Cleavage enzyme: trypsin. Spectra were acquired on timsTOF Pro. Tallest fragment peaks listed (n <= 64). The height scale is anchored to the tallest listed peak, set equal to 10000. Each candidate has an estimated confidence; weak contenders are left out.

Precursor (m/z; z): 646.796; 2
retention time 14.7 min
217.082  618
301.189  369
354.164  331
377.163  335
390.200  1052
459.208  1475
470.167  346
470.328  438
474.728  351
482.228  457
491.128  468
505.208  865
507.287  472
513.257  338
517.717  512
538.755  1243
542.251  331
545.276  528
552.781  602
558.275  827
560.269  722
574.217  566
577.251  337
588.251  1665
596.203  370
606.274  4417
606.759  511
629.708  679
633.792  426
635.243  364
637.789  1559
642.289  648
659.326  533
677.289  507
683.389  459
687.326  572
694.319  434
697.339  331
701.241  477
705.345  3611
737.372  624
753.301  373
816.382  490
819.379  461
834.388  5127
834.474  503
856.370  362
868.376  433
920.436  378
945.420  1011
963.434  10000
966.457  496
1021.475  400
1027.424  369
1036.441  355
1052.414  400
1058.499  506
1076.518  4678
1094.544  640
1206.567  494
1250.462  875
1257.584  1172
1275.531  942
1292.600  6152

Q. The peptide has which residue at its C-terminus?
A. Lysine, written K.

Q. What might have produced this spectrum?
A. SEIEEVTDGADK, near certain, 99%

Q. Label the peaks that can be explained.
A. b2 (217.082); y4 (390.200); b4 (459.208); y10^2 (538.755); b5 (588.251); y6 (606.274); precursor-H2O^2 (637.789); a6 (659.326); b6 (687.326); y7 (705.345); y8-H2O (816.382); y8 (834.388); y9-H2O (945.420); y9 (963.434); y10-H2O (1058.499); y10 (1076.518)

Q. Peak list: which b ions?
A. b2, b4, b5 and b6.